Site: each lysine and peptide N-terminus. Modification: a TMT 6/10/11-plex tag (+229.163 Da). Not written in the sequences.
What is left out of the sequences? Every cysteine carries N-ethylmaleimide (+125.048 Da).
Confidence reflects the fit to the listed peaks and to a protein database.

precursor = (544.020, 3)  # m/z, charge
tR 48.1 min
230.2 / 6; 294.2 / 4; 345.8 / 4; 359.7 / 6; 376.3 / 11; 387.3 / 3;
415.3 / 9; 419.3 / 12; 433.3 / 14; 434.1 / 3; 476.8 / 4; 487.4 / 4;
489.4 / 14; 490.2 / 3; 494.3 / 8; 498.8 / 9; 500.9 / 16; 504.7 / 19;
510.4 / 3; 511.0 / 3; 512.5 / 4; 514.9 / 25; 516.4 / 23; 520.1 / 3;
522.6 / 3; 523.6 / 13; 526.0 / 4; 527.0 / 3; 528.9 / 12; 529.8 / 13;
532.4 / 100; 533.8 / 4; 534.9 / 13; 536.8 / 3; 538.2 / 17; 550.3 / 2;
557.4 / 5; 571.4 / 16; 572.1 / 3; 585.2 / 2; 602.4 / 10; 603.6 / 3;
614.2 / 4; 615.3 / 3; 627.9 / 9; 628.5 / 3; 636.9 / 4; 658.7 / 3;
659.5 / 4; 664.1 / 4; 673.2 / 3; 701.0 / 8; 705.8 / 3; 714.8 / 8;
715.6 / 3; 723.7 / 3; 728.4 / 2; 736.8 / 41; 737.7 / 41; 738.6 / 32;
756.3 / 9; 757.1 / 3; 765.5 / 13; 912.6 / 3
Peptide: KMFYLLK
Match probability: 99%
PTMs: only the fixed ones
Molecular formula: C71[13C]12H135N12[15N]3O15S
Theoretical neutral mass: 1629.0296 Da
Explained intensity: 21%
Taxon: Mus musculus
Precursor neutral mass: 1629.038 Da
Stretches of unproven order: K1-M2
Peaks accounted for:
376.3  y1
489.4  y2
602.4  y3
765.5  y4
912.6  y5
433.3  b3(2+)
514.9  b4(2+)
571.4  b5(2+)
627.9  b6(2+)
538.2  precursor-H2O(3+)
490.2  y2 isotope
603.6  y3 isotope

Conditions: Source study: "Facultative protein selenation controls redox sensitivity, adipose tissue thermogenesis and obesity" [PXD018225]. Sample: Mus musculus. The proteins had been digested by trypsin. Which instrument and fragmentation? LTQ Orbitrap Velos and CID. Fragment tolerance: 0.5 m/z.